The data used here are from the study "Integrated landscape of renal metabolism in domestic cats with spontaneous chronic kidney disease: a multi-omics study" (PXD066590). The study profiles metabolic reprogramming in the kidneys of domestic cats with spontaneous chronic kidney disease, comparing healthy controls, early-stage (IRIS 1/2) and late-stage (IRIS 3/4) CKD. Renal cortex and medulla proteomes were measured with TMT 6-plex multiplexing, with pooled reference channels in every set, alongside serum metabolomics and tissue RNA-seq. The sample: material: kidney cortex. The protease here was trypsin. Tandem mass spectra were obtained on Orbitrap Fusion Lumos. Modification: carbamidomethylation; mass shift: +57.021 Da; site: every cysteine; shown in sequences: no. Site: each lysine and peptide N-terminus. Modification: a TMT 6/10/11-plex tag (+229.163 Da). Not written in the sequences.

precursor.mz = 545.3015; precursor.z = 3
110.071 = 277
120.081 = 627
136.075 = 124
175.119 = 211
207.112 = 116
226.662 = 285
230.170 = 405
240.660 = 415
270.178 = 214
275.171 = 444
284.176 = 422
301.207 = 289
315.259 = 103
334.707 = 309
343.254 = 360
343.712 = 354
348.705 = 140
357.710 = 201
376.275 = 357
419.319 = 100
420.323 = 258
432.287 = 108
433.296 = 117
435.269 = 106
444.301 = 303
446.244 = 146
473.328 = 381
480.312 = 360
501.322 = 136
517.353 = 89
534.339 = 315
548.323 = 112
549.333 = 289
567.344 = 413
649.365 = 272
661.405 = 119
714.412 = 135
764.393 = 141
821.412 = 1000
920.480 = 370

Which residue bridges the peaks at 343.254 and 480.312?
The peaks are 137.058 apart, matching histidine (H) with residue mass 137.059.

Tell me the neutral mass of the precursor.
It comes to 1632.883 Da, via (m/z − 1.00728) × 3.

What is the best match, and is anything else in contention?
1) LHSFVGDDVFLR 99%

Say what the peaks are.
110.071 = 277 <immonium H>
120.081 = 627 <immonium F>
136.075 = 124 <unassigned>
175.119 = 211 <y1>
207.112 = 116 <unassigned>
226.662 = 285 <unassigned>
230.170 = 405 <whole tag>
240.660 = 415 <b2^2>
270.178 = 214 <unassigned>
275.171 = 444 <b3-H2O^2>
284.176 = 422 <b3^2>
301.207 = 289 <unassigned>
315.259 = 103 <a1>
334.707 = 309 <unassigned>
343.254 = 360 <b1>
343.712 = 354 <unassigned>
348.705 = 140 <b4-H2O^2>
357.710 = 201 <b4^2>
376.275 = 357 <unassigned>
419.319 = 100 <unassigned>
420.323 = 258 <unassigned>
432.287 = 108 <unassigned>
433.296 = 117 <unassigned>
435.269 = 106 <y3>
444.301 = 303 <unassigned>
446.244 = 146 <unassigned>
473.328 = 381 <unassigned>
480.312 = 360 <b2>
501.322 = 136 <unassigned>
517.353 = 89 <unassigned>
534.339 = 315 <y4>
548.323 = 112 <unassigned>
549.333 = 289 <b3-H2O>
567.344 = 413 <b3>
649.365 = 272 <y5>
661.405 = 119 <unassigned>
714.412 = 135 <b4>
764.393 = 141 <y6>
821.412 = 1000 <y7>
920.480 = 370 <y8>

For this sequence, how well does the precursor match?
Calculation gives m/z 545.3015, hence an error of 0.0 ppm.

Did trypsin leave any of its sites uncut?
None were missed.

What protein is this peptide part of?
Alpha-1,4 glucan phosphorylase (PYGL, A0ABI7WQR6), residues 522 to 533.

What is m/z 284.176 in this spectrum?
m/z 284.176 = b3^2; the first 3 residues (LHS), charge 2+.